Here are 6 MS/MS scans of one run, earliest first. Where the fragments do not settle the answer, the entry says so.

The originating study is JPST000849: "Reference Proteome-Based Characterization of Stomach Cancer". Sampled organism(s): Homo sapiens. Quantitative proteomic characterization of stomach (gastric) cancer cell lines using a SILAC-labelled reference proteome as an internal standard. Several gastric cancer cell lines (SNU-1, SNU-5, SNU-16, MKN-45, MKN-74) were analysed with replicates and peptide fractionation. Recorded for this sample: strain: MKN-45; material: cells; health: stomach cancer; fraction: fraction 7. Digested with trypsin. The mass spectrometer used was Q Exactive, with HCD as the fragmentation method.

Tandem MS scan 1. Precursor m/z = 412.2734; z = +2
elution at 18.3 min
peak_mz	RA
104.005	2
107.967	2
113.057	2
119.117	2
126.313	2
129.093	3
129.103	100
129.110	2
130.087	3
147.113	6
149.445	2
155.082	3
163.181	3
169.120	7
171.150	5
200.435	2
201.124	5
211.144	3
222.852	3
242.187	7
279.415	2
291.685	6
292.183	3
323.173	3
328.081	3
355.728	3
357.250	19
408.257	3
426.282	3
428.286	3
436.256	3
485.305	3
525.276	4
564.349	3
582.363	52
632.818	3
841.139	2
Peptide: LKPGAPLK [90%]
Neutral mass: 822.532 Da
Peak annotations:
y1-H2O	129.103
y6	582.363
y3	357.250
b2	242.187
y1	147.113
y6(2+)	291.685
b6	564.349
int PGAP	323.173
int PGAPL	436.256
y7(2+)	355.728
y4	428.286
y1-NH3	130.087
y5	485.305

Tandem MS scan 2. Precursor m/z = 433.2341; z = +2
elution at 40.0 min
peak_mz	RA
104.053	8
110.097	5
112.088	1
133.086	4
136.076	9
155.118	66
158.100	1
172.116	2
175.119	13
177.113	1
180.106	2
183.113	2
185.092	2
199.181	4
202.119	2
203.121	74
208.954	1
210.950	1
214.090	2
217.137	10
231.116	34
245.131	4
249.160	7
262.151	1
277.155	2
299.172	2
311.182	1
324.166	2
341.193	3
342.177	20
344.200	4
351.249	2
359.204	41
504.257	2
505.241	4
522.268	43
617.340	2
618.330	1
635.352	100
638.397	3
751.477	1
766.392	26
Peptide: VMLYPSR [99%]
Protein: Large ribosomal subunit protein eL33 (RPL35A, P18077)
Neutral mass: 864.454 Da
Peak annotations:
y5	635.352
a2	203.121
y4	522.268
y3	359.204
b2	231.116
y6	766.392
y3-NH3	342.177
y1	175.119
int ML-CO	217.137
imm(Y)	136.076
imm(M)	104.053
int LY-CO	249.160
int ML	245.131
b3	344.200
y4-NH3	505.241
y3-H2O	341.193
int PS	185.092
int LY	277.155
y5-H2O	617.340
y4-H2O	504.257
y5-NH3	618.330
y2	262.151
imm(R-NH3)	112.088

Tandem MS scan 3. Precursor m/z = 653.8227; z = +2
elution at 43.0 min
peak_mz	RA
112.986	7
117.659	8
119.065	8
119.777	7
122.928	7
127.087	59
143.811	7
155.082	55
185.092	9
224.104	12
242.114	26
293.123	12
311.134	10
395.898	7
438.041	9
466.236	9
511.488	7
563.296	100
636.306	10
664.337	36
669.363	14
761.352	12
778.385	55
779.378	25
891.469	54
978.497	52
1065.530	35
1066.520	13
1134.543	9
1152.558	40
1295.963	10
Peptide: GPSSSLNTPGSFR [99%]
Protein: Nuclear distribution protein nudE homolog 1 (NDE1, Q9NXR1)
Neutral mass: 1305.631 Da
Peak annotations:
y5	563.296
a2	127.087
y7	778.385
b2	155.082
y8	891.469
y9	978.497
y11	1152.558
y6	664.337
y10	1065.530
b3	242.114
b3-H2O	224.104
y7-NH3	761.352
b4-H2O	311.134
y11-H2O	1134.543
y4	466.236
int PS	185.092

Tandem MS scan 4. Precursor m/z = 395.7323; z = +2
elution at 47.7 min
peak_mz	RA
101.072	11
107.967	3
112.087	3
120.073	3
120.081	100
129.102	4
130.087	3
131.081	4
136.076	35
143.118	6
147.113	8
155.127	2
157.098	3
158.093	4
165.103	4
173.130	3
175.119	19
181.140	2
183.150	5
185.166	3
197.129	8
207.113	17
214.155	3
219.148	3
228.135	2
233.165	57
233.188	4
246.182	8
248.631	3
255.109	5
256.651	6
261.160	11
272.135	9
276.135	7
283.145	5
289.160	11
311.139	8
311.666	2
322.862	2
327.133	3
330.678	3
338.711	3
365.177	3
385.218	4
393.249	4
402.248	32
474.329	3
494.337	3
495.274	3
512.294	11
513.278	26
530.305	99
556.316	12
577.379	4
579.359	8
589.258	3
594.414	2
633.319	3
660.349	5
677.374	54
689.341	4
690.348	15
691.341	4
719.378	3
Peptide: not identified
Neutral mass: 789.450 Da

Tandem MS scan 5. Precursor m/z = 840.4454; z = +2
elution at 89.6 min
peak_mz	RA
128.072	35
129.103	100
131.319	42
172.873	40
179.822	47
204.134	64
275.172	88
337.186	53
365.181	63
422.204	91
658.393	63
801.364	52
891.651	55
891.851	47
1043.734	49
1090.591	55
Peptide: [Gln->pyro-Glu]-QPGVGPASVM[Oxidation]VGNLVAGK [90%]
Protein: Disco-interacting protein 2 homolog B (DIP2B, Q9P265)
Neutral mass: 1678.876 Da
Peak annotations:
y1-H2O	129.103
b5	422.204
y3	275.172
y2	204.134
b4	365.181
y7	658.393
y11	1090.591
a4	337.186

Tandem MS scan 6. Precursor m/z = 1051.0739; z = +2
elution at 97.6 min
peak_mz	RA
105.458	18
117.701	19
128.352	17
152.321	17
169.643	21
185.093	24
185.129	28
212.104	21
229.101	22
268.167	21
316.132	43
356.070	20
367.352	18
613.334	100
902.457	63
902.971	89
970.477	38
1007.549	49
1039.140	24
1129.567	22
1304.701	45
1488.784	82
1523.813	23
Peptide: LALPMSPSPLSPSPIPSPNAK [90%]
Protein: Tumor necrosis factor receptor superfamily member 21 (TNFRSF21, O75509)
Neutral mass: 2100.133 Da
Peak annotations:
b6	613.334
b15	1488.784
y18(2+)	902.457
b10	1007.549
y13	1304.701
b2	185.129